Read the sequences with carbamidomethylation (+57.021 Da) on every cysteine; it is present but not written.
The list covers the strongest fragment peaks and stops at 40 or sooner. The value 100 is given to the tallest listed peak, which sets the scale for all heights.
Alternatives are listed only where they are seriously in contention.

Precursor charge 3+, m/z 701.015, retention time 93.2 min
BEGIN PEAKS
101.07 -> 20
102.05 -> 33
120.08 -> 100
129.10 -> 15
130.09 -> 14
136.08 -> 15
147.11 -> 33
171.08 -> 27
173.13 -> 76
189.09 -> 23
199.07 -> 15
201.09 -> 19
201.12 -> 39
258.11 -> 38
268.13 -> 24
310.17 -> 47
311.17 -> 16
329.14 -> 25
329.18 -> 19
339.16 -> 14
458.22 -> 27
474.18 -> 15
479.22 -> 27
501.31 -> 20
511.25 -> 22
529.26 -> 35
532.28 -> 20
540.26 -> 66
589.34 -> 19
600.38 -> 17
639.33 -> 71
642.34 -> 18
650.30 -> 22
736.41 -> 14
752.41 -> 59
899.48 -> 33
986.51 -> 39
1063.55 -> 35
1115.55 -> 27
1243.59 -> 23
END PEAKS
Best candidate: SIQEAISEGAESFLVTEYK 99%
Chemical formula: C93H145N21O34; Theoretical neutral mass: 2100.0263 Da; Explained intensity: 72%; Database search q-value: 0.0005; Protein: H(+)-exporting diphosphatase (AXG93_4689s1650, A0A176WKK0); Protein positions: 74-92; Residues whose order the peaks leave open: S1-I2, S7-E11, T16-E17
Peak assignments: 101.07 (imm Q), 102.05 (imm E), 120.08 (imm F), 129.10 (y1-H2O), 130.09 (y1-NH3), 136.08 (imm Y), 147.11 (y1), 173.13 (a2), 201.09 (internal EA), 201.12 (b2), 258.11 (internal QE), 310.17 (y2), 311.17 (b3-H2O), 329.14 (internal QEA), 329.18 (b3), 458.22 (b4), 511.25 (b5-H2O), 529.26 (b5), 540.26 (y4), 639.33 (y5), 642.34 (b6), 752.41 (y6), 899.48 (y7), 986.51 (y8)

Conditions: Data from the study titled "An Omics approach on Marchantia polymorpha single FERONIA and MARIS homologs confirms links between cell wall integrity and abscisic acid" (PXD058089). Origin (species): Marchantia polymorpha. Proteins were proteolysed with trypsin. Fragmentation was carried out by HCD, with Q Exactive Plus as the instrument.